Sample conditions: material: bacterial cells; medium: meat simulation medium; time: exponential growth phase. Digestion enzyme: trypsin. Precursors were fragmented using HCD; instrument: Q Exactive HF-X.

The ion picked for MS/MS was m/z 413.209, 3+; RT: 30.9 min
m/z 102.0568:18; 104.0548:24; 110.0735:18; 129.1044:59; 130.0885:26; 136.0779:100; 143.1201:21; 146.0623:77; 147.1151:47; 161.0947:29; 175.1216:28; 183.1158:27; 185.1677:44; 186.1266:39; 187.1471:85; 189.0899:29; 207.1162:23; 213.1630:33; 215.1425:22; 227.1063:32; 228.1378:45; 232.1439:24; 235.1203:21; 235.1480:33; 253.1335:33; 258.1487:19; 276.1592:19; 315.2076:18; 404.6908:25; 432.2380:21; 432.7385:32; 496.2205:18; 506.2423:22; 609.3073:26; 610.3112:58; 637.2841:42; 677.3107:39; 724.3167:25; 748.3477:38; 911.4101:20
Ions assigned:
* 102.0568 = imm(E)
* 110.0735 = imm(H)
* 136.0779 = imm(Y)
* 228.1378 = b2
* 235.1203 = y2-H2O
* 253.1335 = y2
* 677.3107 = y6
* 748.3477 = y7
* 911.4101 = y8
Best hit: LNVYAGTEHPH [99%]
Calculated monoisotopic mass: 1236.5887 Da
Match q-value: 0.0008
Protein match: Large ribosomal subunit protein uL13 (rplM, A0A1D2KUI6)
Protein positions: 123-133
Precursor neutral mass: 1236.605 Da
Peptide ends: one end was not made by the enzyme